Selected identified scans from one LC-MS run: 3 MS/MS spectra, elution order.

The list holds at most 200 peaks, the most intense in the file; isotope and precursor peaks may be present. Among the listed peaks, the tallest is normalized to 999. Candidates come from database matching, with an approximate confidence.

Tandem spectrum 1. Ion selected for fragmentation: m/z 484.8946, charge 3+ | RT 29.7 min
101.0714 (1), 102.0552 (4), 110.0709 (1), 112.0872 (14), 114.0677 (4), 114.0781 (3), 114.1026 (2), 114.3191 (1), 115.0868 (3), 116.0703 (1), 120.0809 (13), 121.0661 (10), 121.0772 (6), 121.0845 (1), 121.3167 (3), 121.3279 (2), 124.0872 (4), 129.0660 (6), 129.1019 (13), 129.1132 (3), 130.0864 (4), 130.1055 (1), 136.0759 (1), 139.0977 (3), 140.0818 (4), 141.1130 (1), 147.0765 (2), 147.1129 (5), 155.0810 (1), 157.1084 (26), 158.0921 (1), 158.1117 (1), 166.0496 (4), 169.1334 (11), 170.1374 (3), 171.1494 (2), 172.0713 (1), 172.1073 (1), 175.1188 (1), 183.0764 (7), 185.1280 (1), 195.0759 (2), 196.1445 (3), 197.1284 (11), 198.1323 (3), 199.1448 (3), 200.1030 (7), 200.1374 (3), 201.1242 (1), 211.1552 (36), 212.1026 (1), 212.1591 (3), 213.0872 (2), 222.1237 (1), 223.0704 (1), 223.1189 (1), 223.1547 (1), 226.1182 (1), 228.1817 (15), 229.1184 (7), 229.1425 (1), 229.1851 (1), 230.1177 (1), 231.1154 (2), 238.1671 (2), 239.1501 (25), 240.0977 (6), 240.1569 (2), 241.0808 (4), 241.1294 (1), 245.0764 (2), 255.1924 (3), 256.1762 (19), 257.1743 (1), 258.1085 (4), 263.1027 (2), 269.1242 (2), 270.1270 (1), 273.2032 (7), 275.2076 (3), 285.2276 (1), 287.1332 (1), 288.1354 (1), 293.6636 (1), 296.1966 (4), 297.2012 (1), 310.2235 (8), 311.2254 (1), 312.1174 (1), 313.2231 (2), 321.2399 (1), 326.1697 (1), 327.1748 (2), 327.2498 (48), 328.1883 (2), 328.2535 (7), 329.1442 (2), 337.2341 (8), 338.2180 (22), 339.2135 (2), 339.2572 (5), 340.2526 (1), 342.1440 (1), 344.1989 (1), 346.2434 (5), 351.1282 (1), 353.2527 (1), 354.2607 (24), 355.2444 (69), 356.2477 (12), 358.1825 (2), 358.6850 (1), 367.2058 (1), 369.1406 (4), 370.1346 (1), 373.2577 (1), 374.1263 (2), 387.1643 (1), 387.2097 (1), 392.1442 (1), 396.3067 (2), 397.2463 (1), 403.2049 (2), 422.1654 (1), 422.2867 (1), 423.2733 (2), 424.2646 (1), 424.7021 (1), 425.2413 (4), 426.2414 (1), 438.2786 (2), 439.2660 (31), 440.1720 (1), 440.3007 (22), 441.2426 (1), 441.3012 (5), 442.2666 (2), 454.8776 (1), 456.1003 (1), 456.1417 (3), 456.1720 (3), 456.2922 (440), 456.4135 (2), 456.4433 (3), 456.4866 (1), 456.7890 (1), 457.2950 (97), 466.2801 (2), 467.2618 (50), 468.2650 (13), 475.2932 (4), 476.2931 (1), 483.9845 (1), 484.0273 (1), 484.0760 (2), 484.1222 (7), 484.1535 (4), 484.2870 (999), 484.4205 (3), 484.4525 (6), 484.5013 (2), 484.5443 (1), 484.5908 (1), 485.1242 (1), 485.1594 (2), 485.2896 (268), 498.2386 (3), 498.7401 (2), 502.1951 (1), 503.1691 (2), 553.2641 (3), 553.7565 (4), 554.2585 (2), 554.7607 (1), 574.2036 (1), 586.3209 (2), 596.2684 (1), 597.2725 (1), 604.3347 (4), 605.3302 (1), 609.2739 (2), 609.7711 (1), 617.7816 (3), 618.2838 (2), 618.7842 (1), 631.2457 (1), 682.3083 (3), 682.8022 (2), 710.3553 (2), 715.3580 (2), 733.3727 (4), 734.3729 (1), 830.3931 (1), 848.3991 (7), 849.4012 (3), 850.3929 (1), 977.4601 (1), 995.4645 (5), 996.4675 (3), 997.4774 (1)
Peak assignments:
mz,ion
147.1129,y1 +K
275.2076,y2 +K
346.2434,y3 +A
604.3347,y5 +EE
733.3727,y6 +E
848.3991,y7 +D
424.7021,y7++
995.4645,y8 +F
498.2386,y8++
200.1030,b2 +AQ
329.1442,b3 +E
129.1019,y1-H2O
130.0864,y1-NH3
229.1425,y4-H2O++
586.3209,y5-H2O
293.6636,y5-H2O++
715.3580,y6-H2O
358.1825,y6-H2O++
830.3931,y7-H2O
977.4601,y8-H2O
553.2641,y9-H2O++
553.7565,y9-NH3++
617.7816,y10-H2O++
682.3083,y11-NH3++
183.0764,b2-NH3
312.1174,b3-NH3
172.1073,a2
101.0714,immonium Q
102.0552,immonium E
120.0809,immonium F
121.0845,immonium F iso1
130.1055,y1-H2O iso1
358.6850,y6-H2O++ iso1
498.7401,y8++ iso1
554.2585,y9-NH3++ iso1
554.7607,y9-NH3++ iso2
618.2838,y10-H2O++ iso1
618.7842,y10-H2O++ iso2
734.3729,y6 iso1
849.4012,y7 iso1
996.4675,y8 iso1
997.4774,y8 iso2
Candidate sequences:
1. AQEQFDEEEAKK as its M+1 isotope: 90%

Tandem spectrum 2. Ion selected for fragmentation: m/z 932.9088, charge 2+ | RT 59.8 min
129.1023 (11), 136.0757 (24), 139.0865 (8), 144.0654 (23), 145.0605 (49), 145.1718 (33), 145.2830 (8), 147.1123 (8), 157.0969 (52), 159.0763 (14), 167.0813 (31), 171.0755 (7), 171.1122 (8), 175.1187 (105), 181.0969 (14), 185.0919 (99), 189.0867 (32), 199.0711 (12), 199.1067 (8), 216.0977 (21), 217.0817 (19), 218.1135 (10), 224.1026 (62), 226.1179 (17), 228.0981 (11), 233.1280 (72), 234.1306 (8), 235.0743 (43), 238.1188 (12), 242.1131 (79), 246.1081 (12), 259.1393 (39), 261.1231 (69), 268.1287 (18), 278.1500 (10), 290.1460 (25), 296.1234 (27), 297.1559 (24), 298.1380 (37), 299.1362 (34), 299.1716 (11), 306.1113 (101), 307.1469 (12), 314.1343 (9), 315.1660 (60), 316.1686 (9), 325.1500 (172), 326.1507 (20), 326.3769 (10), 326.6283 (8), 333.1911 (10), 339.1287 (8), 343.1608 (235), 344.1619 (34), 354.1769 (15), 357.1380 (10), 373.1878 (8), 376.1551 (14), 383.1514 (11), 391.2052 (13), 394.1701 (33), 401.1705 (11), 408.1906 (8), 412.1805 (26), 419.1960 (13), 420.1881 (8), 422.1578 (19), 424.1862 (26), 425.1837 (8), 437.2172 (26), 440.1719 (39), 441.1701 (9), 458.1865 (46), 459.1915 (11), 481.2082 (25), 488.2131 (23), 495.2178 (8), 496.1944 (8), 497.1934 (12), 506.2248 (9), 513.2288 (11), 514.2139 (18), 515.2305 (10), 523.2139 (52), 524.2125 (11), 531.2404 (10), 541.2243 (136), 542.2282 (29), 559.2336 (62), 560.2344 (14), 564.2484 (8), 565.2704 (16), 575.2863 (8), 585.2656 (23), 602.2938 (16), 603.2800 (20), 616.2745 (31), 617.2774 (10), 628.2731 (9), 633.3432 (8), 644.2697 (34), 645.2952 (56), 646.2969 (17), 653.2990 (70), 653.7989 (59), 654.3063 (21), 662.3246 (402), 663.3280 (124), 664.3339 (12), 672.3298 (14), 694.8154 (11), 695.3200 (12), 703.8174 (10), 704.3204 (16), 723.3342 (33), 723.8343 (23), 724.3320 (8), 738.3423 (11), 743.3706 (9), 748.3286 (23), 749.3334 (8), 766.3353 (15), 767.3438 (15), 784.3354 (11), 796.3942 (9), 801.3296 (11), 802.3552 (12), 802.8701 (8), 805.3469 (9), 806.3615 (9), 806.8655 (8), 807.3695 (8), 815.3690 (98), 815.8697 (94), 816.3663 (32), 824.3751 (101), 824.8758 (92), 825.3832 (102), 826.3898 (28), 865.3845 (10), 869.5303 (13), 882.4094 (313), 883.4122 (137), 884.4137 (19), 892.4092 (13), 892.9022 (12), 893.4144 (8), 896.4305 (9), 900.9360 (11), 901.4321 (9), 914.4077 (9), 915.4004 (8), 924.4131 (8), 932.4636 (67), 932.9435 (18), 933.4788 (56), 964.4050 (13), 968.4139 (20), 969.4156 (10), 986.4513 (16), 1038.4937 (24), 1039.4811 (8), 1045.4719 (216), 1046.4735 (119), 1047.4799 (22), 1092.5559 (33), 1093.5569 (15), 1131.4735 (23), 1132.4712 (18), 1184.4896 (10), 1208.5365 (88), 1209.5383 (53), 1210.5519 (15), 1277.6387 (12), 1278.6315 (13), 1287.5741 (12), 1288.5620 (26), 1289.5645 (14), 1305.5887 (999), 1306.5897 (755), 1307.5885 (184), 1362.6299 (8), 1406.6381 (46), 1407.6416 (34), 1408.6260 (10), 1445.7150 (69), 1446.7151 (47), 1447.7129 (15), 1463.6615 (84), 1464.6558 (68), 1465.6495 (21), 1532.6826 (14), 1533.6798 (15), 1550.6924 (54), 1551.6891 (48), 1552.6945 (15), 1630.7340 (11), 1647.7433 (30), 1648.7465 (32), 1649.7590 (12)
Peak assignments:
mz,ion
175.1187,y1 +R
290.1460,y2 +D
437.2172,y3 +F
565.2704,y4 +Q
662.3246,y5 +P
825.3832,y6 +Y
882.4094,y7 +G
1045.4719,y8 +Y
1208.5365,y9 +Y
1305.5887,y10 +P
653.2990,y10++
1406.6381,y11 +T
703.8174,y11++
1463.6615,y12 +G
1550.6924,y13 +S
1647.7433,y14 +P
824.3751,y14++
217.0817,b2 +DT
314.1343,b3 +P
401.1705,b4 +S
458.1865,b5 +G
559.2336,b6 +T
420.1881,y3-NH3
645.2952,y5-NH3
865.3845,y7-NH3
1287.5741,y10-H2O
1288.5620,y10-NH3
694.8154,y11-H2O++
723.3342,y12-H2O++
1532.6826,y13-H2O
815.3690,y14-H2O++
199.0711,b2-H2O
296.1234,b3-H2O
383.1514,b4-H2O
541.2243,b6-H2O
964.4050,b9-H2O
1184.4896,b11-H2O
189.0867,a2
531.2404,a6
145.0605,int. SG
157.0969,int. PS-CO
159.0763,int. GT
167.0813,int. PS-H2O
171.1122,int. TP-CO
181.0969,int. TP-H2O
185.0919,int. PS
199.1067,int. TP
224.1026,int. PSG-H2O
226.1179,int. PQ
228.0981,int. SGT-H2O
233.1280,int. PY-CO
242.1131,int. PSG
246.1081,int. SGT
261.1231,int. PY
343.1608,int. TPSG
373.1878,int. PQF
424.1862,int. PYY
481.2082,int. PYYG
488.2131,int. PQFD
603.2800,int. PSGTPY
644.2697,int. PYYGY
136.0757,immonium Y
234.1306,int. PY-CO iso1
344.1619,int. TPSG iso1
459.1915,b5 iso1
542.2282,b6-H2O iso1
560.2344,b6 iso1
646.2969,y5-NH3 iso1
653.7989,y10++ iso1
654.3063,y10++ iso2
663.3280,y5 iso1
664.3339,y5 iso2
695.3200,y11-H2O++ iso1
704.3204,y11++ iso1
723.8343,y12-H2O++ iso1
724.3320,y12-H2O++ iso2
815.8697,y14-H2O++ iso1
816.3663,y14-H2O++ iso2
824.8758,y14++ iso1
826.3898,y6 iso1
883.4122,y7 iso1
884.4137,y7 iso2
1046.4735,y8 iso1
1047.4799,y8 iso2
1209.5383,y9 iso1
1210.5519,y9 iso2
1289.5645,y10-NH3 iso1
1306.5897,y10 iso1
1307.5885,y10 iso2
1407.6416,y11 iso1
1464.6558,y12 iso1
1465.6495,y12 iso2
1533.6798,y13-H2O iso1
1551.6891,y13 iso1
1552.6945,y13 iso2
1648.7465,y14 iso1
1649.7590,y14 iso2
Candidate sequences:
1. DTPSGTPYYGYPQFDR as its M+1 isotope: 99%

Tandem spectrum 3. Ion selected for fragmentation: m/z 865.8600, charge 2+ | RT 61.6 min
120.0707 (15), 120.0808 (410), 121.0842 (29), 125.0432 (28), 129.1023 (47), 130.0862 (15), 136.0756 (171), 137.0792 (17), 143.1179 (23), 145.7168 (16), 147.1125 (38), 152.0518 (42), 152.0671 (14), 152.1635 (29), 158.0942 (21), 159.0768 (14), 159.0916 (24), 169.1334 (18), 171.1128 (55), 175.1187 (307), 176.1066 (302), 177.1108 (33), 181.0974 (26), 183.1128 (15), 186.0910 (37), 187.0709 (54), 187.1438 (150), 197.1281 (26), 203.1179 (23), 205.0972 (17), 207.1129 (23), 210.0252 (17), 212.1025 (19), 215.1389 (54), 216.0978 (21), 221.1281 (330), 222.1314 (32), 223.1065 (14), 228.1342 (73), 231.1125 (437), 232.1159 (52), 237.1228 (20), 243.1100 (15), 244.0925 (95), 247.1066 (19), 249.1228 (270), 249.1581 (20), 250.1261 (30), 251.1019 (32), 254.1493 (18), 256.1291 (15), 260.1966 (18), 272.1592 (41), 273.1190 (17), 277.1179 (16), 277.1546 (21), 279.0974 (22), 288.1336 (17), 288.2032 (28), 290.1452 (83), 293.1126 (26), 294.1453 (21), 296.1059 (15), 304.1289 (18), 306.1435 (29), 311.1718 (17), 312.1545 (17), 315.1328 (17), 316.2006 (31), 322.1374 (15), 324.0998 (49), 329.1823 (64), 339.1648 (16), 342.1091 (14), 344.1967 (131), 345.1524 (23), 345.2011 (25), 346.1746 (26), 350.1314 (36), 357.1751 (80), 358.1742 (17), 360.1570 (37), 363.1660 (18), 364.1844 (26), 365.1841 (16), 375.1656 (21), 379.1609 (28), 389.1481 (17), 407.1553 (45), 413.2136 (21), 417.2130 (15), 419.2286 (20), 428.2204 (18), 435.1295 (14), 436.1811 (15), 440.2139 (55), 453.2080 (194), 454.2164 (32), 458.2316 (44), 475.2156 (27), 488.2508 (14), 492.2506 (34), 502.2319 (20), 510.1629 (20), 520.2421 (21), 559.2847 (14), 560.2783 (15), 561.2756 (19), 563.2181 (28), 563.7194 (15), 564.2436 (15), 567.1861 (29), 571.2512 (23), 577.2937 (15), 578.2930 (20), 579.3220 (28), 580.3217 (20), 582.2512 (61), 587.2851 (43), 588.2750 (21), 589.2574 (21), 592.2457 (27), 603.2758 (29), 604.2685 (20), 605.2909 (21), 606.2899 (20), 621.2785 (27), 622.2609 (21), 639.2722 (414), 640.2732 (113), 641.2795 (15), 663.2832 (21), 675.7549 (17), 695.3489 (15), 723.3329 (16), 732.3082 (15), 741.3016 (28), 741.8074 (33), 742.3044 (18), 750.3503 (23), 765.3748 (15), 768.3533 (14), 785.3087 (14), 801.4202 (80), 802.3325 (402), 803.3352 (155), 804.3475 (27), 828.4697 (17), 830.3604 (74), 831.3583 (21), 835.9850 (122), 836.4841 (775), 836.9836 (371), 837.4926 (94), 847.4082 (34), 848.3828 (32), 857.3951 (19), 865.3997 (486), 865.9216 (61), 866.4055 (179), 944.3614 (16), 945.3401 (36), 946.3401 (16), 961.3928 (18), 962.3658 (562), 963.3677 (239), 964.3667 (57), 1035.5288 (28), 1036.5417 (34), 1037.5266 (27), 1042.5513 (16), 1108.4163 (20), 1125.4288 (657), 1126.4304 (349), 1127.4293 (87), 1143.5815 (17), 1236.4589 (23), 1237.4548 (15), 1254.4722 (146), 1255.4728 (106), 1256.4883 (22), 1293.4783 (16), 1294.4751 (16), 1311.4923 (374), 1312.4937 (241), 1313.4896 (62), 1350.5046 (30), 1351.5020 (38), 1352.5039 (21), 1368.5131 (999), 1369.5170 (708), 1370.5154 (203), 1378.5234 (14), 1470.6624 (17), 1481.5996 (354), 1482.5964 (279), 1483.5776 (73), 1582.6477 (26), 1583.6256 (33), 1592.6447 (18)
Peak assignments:
mz,ion
175.1187,y1 +R
290.1452,y2 +D
453.2080,y3 +Y
582.2512,y4 +E
639.2722,y5 +G
802.3325,y6 +Y
962.3658,y7 +C[Carbamidomethyl]
1125.4288,y8 +Y
563.2181,y8++
1254.4722,y9 +E
1311.4923,y10 +G
1368.5131,y11 +G
1481.5996,y12 +L
741.3016,y12++
1582.6477,y13 +T
249.1228,b2 +FT
419.2286,b4 +LG
605.2909,b6 +GE
768.3533,b7 +Y
158.0942,y1-NH3
273.1190,y2-NH3
436.1811,y3-NH3
564.2436,y4-H2O
785.3087,y6-NH3
944.3614,y7-H2O
945.3401,y7-NH3
1236.4589,y9-H2O
1293.4783,y10-H2O
1350.5046,y11-H2O
675.7549,y11-H2O++
231.1125,b2-H2O
344.1967,b3-H2O
587.2851,b6-H2O
750.3503,b7-H2O
221.1281,a2
577.2937,a6
143.1179,int. LG-CO
159.0768,int. GE-CO
171.1128,int. LG
187.0709,int. GE
187.1438,int. TL-CO
197.1281,int. TL-H2O
215.1389,int. TL
228.1342,int. LGG
244.0925,int. GGE
251.1019,int. YD-CO
254.1493,int. TLG-H2O
272.1592,int. TLG
279.0974,int. YD
293.1126,int. EY
296.1059,int. YC[Carbamidomethyl]-CO
324.0998,int. YC[Carbamidomethyl]
329.1823,int. TLGG
350.1314,int. GEY
357.1751,int. LGGE
407.1553,int. GGEY
510.1629,int. GEYC[Carbamidomethyl]
120.0808,immonium F
136.0756,immonium Y
121.0842,immonium F iso1
137.0792,immonium Y iso1
222.1314,a2 iso1
232.1159,b2-H2O iso1
250.1261,b2 iso1
345.2011,b3-H2O iso1
563.7194,y8++ iso1
578.2930,a6 iso1
606.2899,b6 iso1
640.2732,y5 iso1
641.2795,y5 iso2
741.8074,y12++ iso1
742.3044,y12++ iso2
803.3352,y6 iso1
946.3401,y7-NH3 iso1
963.3677,y7 iso1
964.3667,y7 iso2
1126.4304,y8 iso1
1127.4293,y8 iso2
1237.4548,y9-H2O iso1
1255.4728,y9 iso1
1294.4751,y10-H2O iso1
1312.4937,y10 iso1
1313.4896,y10 iso2
1351.5020,y11-H2O iso1
1352.5039,y11-H2O iso2
1369.5170,y11 iso1
1370.5154,y11 iso2
1482.5964,y12 iso1
Candidate sequences:
1. FTLGGEYC[Carbamidomethyl]YGEYDR as its M+1 isotope: 99%

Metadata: Biological source: Segatella baroniae B14. Recorded for this sample: strain: B14; material: cells; medium: M2-B. Digest: trypsin. Precursors were fragmented using HCD; instrument: Q Exactive HF.